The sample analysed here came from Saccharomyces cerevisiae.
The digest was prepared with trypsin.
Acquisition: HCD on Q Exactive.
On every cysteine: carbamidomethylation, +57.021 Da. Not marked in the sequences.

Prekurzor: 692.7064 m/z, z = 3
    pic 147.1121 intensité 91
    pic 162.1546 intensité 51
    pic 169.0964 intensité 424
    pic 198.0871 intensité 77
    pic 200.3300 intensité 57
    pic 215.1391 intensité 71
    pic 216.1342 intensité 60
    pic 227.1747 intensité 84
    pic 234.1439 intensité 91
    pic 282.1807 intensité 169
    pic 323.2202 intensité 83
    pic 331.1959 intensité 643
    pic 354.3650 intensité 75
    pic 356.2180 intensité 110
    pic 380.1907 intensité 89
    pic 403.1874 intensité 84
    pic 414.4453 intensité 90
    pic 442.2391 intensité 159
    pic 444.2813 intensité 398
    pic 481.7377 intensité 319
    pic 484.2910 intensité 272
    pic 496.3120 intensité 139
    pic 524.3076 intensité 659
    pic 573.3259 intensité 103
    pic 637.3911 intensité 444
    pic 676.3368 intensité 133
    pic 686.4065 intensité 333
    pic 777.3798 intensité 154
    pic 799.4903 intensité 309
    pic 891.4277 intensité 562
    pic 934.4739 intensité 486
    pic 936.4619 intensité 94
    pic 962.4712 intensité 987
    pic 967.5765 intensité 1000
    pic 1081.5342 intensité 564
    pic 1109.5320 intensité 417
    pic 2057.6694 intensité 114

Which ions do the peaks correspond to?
[(967.5765, "y9"), (962.4712, "b9"), (524.3076, "int PAILE"), (331.1959, "y3"), (1081.5342, "a10"), (891.4277, "b8"), (934.4739, "a9"), (637.3911, "int PAILEI"), (169.0964, "int PA"), (1109.5320, "b10"), (444.2813, "y4"), (686.4065, "y6"), (481.7377, "b9^2+"), (799.4903, "y7"), (484.2910, "y9^2+"), (282.1807, "int PAI"), (442.2391, "b4"), (777.3798, "b7"), (676.3368, "b6"), (356.2180, "int ILE"), (573.3259, "y5"), (147.1121, "y1"), (234.1439, "y2"), (380.1907, "b7-H2O^2+"), (227.1747, "int IL"), (216.1342, "y2-H2O")]

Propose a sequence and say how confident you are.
{"ARVDSFTNAFPAILEIPSK": "99%"}

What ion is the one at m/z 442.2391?
It is b4 at m/z 442.2391: the first 4 residues (ARVD), charge 1+.